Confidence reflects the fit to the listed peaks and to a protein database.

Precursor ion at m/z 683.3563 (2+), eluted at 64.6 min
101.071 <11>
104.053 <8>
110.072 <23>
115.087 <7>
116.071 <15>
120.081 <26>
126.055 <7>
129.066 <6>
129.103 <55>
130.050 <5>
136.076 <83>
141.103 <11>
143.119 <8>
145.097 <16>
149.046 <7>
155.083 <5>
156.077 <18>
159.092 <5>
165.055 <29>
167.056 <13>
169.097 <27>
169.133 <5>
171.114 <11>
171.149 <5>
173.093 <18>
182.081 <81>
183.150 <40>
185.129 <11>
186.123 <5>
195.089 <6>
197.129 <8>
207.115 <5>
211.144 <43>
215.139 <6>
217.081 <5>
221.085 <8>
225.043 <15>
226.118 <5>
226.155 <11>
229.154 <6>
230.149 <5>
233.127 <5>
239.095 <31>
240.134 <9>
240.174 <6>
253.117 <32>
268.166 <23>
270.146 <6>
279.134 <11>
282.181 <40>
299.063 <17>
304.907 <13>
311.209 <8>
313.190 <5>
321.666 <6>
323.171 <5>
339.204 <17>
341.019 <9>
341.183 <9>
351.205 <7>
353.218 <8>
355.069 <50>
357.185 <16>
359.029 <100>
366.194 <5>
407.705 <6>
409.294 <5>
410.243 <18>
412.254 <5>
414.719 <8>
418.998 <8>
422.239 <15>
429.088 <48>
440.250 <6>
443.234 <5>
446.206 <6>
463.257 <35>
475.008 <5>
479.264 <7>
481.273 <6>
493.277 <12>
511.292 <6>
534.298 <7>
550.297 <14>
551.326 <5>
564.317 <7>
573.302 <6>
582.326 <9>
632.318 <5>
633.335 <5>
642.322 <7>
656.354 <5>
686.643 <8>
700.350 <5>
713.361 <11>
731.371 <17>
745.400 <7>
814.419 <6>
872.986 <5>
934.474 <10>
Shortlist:
* TAPAVAAYSAPLAY - 0.99
Calculated mass: 1364.6976 Da; Matched intensity: 34%; Source protein: Uncharacterized protein (HERILL_LOCUS5708, A0A7R8UKU6); Position in protein: 67-80; Order not shown by the fragments: T1-A2, P11-L12
Fragment matches:
136.076: Imm-Y
145.097: a2+
155.083: b2-H2O+
173.093: b2+
182.081: y1+
240.134: internal APA
253.117: y2+
268.166: internal PAV
270.146: b3+
282.181: internal APL
313.190: a4+
323.171: b4-H2O+
339.204: internal APAV
341.183: b4+
353.218: internal APLA
410.243: internal PAVAA
412.254: a5+
422.239: b5-H2O+
440.250: b5+
463.257: y4+
493.277: b6-H2O+
511.292: b6+
534.298: y5+
564.317: b7-H2O+
573.302: internal PAVAAY
582.326: b7+
745.400: b8+
814.419: b9-H2O+

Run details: Material from Hermetia illucens was analysed. Sample conditions: material: whole larvae; time: fifth-instar larvae, 24 h after challenge; treatment: untreated control; extract: 8 M urea lysate, ultrafiltration filtrate (peptides). No enzymatic digestion preceded the measurement of these peptides. The instrument was Q Exactive HF-X, and the fragmentation method was HCD.